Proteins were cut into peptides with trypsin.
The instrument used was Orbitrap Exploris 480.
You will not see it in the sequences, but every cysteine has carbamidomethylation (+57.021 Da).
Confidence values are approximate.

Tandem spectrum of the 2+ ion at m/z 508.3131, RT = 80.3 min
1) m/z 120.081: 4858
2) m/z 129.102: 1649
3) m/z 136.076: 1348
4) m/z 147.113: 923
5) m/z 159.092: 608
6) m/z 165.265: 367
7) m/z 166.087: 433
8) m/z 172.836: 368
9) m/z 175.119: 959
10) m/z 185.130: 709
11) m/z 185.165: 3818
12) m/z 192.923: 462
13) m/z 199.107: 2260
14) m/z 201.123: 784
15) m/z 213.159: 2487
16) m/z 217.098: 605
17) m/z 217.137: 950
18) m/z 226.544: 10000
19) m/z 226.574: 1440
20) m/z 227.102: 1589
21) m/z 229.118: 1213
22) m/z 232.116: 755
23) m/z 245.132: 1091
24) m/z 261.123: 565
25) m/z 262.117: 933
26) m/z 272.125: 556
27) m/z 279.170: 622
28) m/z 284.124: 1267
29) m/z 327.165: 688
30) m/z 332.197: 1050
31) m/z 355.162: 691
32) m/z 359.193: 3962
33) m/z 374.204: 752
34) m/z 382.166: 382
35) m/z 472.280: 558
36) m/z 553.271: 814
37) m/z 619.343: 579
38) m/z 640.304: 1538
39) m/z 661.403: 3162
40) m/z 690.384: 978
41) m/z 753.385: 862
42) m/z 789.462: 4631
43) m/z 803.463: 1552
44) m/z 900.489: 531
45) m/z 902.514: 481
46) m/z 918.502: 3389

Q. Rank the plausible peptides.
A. IVLAFLPDK (firm)

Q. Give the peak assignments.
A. F immonium at 120.081 | y1-H2O at 129.102 | y1 at 147.113 | a2 at 185.165 | b2 at 213.159 | internal LAF at 332.197 | y3 at 359.193 | y4 at 472.280 | y5 at 619.343 | y6 at 690.384 | y7 at 803.463

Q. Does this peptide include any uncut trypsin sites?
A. The peptide contains none.

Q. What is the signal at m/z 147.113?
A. m/z 147.113 is due to y1, that is, the last residue (K), charge 1+.

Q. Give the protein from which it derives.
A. Peptidase family M50 (Ferpe_1466, H9UDE2), residues 150 to 158.

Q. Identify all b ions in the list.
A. b2.